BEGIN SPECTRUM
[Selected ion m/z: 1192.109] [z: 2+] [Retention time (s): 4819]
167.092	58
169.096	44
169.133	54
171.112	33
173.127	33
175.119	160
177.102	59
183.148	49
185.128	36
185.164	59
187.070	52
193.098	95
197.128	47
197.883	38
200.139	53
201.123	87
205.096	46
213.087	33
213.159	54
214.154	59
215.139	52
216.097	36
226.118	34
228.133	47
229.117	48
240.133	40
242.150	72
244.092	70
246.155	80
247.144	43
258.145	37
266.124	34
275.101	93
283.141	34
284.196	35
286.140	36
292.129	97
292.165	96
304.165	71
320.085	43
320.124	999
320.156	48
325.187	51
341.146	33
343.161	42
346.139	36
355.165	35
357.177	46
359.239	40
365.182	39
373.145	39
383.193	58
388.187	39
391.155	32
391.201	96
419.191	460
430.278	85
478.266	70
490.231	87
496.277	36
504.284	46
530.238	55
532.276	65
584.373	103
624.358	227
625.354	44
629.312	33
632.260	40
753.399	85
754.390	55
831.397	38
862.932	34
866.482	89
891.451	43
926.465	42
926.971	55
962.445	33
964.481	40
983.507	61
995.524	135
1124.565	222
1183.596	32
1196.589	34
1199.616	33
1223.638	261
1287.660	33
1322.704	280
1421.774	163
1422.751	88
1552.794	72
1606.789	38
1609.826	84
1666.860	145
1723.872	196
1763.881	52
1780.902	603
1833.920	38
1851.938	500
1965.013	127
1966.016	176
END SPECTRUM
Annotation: 320.124: b3, 1780.902: y17, 1851.938: y18, 419.191: b4, 1322.704: y11, 1223.638: y10, 624.358: y5, 1124.565: y9, 1723.872: y16, 1966.016: y19 isotope, 1421.774: y12, 175.119: y1, 1666.860: y15, 995.524: y8, 1965.013: y19, 292.129: a3, 866.482: y7, 201.123: internal VE-CO, 430.278: y4, 753.399: y6, 1609.826: y14, 246.155: y2, 242.150: internal IAG, 1552.794: y13, 304.165: internal GFV, 532.276: b5, 177.102: internal GF-CO, 185.164: internal VI-CO, 926.971: y18²⁺ isotope, 213.159: internal VI, 1763.881: y17-NH3, 229.117: internal VE, 504.284: a5, 205.096: internal GF, 247.144: internal FV, 926.465: y18²⁺, 359.239: y3, 831.397: b10, 1833.920: y18-H2O, 185.128: internal IA, 284.196: internal VIA, 266.124: internal H[+57.0215]A, 962.445: b11, 1183.596: prec-NH3²⁺
Best hit: DGFVIAGGGGMVVVEELEH[+57.0215]ALAR
Probability: 0.90
PTMs: carbamidomethylation on H19; Bonds covered: 20 of 22; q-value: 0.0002; From protein: 3-oxoacyl-[acyl-carrier-protein] synthase 1 (fabB, P0A953); Position in protein: 227-249; Organism: Escherichia coli; Neutral mass: 2382.203 Da; Residues whose order the peaks leave open: D1-F3

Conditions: Sample source (organism): Escherichia coli. For digestion, trypsin was used. Data were collected with HCD fragmentation on Q Exactive.